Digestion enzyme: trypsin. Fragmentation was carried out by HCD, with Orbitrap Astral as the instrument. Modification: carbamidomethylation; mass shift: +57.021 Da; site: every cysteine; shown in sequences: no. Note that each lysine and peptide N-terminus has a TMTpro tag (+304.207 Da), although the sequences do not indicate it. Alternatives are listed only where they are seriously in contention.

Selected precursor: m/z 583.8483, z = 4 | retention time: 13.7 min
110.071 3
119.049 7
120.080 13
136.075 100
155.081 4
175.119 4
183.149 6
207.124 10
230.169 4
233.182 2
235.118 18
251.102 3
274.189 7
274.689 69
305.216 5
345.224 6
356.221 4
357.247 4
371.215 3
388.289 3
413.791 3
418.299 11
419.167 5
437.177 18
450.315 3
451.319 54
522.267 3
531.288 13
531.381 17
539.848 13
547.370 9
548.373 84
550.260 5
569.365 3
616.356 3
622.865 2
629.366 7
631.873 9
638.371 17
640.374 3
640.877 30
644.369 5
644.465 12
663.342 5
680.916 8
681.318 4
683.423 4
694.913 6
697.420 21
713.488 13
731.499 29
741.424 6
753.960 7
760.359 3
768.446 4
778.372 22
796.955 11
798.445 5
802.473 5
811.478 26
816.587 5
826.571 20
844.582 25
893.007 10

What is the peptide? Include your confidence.
LLLSIPHSDLLDYPK (almost certain)

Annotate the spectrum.
y1 = 451.32 | y2 = 548.37 | y2^2 = 274.69 | y3^2 = 356.22 | b1 = 418.30 | b2 = 531.38 | b3 = 644.47 | b4 = 731.50 | b5 = 844.58 | b7^2 = 539.85 | b9^2 = 640.88 | b10^2 = 697.42 | b11^2 = 753.96 | b12^2 = 811.48 | b13^2 = 893.01 | b4-H2O = 713.49 | b5-H2O = 826.57 | b9-H2O^2 = 631.87 | b12-H2O^2 = 802.47 | a5 = 816.59 | internal PH-CO = 207.12 | internal PH = 235.12 | internal PHSD = 437.18 | internal PHSDL = 550.26 | internal PHSDLL = 663.34 | Imm-H = 110.07 | Imm-Y = 136.08 | intact tag = 305.22
Probable second peptide in the scan: EAGFLRPVTIFGPIADVAR [z=4] - y1 = 175.12 | y3 = 345.22 | y5 = 531.29 | y6 = 644.37 | y7 = 741.42 | y8 = 798.45